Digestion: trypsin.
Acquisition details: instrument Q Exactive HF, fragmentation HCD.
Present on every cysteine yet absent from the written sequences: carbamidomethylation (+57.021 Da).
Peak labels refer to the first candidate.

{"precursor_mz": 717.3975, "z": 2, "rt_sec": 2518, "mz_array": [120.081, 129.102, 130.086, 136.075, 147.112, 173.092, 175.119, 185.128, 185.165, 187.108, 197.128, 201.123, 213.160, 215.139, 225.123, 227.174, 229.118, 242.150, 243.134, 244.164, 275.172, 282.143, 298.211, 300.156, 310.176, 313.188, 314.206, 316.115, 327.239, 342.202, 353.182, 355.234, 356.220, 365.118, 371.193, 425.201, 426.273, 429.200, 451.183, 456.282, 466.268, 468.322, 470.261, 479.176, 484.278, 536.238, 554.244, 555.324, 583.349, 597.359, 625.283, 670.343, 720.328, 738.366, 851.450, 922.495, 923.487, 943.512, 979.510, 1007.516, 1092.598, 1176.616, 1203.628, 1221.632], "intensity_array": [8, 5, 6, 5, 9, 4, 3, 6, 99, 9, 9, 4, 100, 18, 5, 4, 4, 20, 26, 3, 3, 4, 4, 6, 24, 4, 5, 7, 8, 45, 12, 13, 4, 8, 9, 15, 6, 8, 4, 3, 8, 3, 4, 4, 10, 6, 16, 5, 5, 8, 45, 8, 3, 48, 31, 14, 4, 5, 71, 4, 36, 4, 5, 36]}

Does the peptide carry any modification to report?
No.

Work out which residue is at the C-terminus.
Lysine, i.e. K.

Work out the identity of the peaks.
129.10 -> y1-H2O | 130.09 -> y1-NH3 | 136.08 -> Imm-Y | 147.11 -> y1 | 185.13 -> internal AI | 185.17 -> a2 | 213.16 -> b2 | 215.14 -> internal LE-CO | 225.12 -> internal LE-H2O | 227.17 -> internal II | 242.15 -> internal LGA | 243.13 -> internal LE | 282.14 -> internal ELG-H2O | 298.21 -> internal AII | 300.16 -> internal ELG | 310.18 -> y2 | 314.21 -> a3 | 316.12 -> internal AED | 342.20 -> b3 | 355.23 -> internal LGAI | 356.22 -> internal LEL | 371.19 -> internal ELGA | 425.20 -> y3 | 429.20 -> internal IAED | 479.18 -> internal AEDY | 536.24 -> y4-H2O | 554.24 -> y4 | 583.35 -> b6 | 625.28 -> y5 | 738.37 -> y6 | 851.45 -> y7 | 922.50 -> y8 | 979.51 -> y9 | 1092.60 -> y10 | 1203.63 -> y11-H2O | 1221.63 -> y11

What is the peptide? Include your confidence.
VLELGAIIAEDYK (0.99)